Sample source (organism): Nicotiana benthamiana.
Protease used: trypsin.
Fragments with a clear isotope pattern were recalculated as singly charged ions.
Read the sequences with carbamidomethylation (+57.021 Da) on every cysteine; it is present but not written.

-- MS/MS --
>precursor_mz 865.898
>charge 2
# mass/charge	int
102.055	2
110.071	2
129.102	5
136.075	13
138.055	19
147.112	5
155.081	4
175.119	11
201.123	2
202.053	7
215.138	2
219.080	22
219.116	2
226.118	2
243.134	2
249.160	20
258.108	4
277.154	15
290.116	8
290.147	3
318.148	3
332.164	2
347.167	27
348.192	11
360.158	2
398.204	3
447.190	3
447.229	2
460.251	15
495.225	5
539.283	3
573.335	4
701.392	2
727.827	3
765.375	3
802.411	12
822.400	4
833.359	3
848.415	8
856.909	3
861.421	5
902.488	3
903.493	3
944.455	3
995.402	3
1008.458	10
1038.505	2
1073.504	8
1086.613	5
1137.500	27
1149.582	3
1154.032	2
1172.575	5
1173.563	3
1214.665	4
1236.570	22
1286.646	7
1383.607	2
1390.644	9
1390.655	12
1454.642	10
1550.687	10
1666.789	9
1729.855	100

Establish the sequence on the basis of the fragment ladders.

The neutral mass is 1729.781 Da for the 2+ precursor at m/z 865.898.

Here is the y series, read from the C-terminus and starting from water plus a proton (19.018):
y1 175.119: +156.101 = R
y2 290.147: +115.028 = D
y3 347.167: +57.020 = G
y4 460.251: +113.084 = L/I
y5 573.335: +113.084 = L/I
y6 701.392: +128.057 = Q
y7 861.421: +160.029 = C(+57.02)
y8 1008.458: +147.037 = M(+15.99)
y9 1137.500: +129.042 = E
y10 1236.570: +99.070 = V
y11 1383.607: +147.037 = M(+15.99)
y12 1454.642: +71.035 = A
From the last y ion to the whole peptide (MH+): 276.15 = a gap (could be L/I + Y, in either order)

b-ion ladder, read starting at the N-terminus, from a single proton (1.007):
b2 277.154: +276.147 = a gap (could be L/I + Y, in either order)
b3 348.192: +71.038 = A
b4 495.225: +147.033 = M(+15.99)

These singly charged ions give only part of the sequence: [276.147 Da]AM(+15.99)VEM(+15.99)CQLLGDR. Read L as L or I.

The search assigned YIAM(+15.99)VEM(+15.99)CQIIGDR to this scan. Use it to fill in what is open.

Gap 276.147 -> YI (276.147)
Peptide mass: 1729.784 Da (calculated).

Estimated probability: 99%
Peak labels: 347.17 y3, 1137.50 y9, 1236.57 y10, 219.08 internal-AM(+15.99), 249.16 a2, 460.25 y4, 277.15 b2, 136.08 imm. Y, 175.12 y1, 348.19 b3, 1008.46 y8, 1454.64 y12, 1550.69 y13-NH3, 1390.64 y12-CH4SO, 1073.50 y9-CH4SO, 495.23 b4, 1172.58 y10-CH4SO, 861.42 y7, 573.34 y5, 318.15 internal-AM(+15.99)V, 727.83 y12^2, 290.15 y2, 944.46 y8-CH4SO, 447.19 internal-AM(+15.99)VE, 332.16 internal-IAM(+15.99), 1383.61 y11, 102.06 imm. E, 701.39 y6